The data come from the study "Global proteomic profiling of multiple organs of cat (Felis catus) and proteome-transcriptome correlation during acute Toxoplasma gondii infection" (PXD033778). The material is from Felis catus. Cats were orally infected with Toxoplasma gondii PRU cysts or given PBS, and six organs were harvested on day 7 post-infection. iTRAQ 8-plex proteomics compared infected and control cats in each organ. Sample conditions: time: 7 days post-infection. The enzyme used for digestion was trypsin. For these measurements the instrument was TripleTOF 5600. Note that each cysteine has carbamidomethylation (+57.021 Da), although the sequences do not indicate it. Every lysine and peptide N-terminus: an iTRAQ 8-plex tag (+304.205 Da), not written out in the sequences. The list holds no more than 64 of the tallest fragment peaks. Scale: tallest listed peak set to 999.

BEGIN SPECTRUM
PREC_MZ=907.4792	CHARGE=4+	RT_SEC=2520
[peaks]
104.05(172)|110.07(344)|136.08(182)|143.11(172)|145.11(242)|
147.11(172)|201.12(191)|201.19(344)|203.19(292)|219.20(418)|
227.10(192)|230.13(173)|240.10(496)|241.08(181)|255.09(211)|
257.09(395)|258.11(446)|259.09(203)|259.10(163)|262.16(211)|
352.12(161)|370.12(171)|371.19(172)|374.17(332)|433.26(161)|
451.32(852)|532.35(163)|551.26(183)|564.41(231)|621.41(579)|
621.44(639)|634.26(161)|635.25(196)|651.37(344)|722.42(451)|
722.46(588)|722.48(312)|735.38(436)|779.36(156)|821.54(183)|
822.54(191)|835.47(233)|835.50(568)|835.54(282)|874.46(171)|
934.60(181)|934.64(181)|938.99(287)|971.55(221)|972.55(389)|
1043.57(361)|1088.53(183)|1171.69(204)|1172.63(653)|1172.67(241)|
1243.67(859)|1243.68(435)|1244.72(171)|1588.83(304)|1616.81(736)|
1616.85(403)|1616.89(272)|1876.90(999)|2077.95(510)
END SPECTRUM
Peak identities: 451.32: y1 | 564.41: y2 | 621.41: y3 | 722.48: y4 | 821.54: y5 | 934.64: y6 | 651.37: b3 | 722.42: b4 | 835.50: b5 | 972.55: b6 | 1172.63: b8 | 1243.68: b9 | 735.38: b11^2 | 1616.85: b12 | 874.46: b13^2 | 1876.90: b14 | 1588.83: b26^2 | 2077.95: b16-17 | 1088.53: b17-18^2 | 201.12: internal VT | 227.10: internal PE | 240.10: internal EQ-18 | 258.11: internal EQ | 371.19: internal QEI | 374.17: internal PEF | 104.05: imm(M) | 110.07: imm(H) | 822.54: y5 isotope
Best candidate: QFAAIHAEAPEFMEMSVEQEILVTGIK (99%)
Calculated monoisotopic mass: 3625.8986 Da; Matched intensity: 52%; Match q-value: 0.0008; Measured neutral mass: 3625.888 Da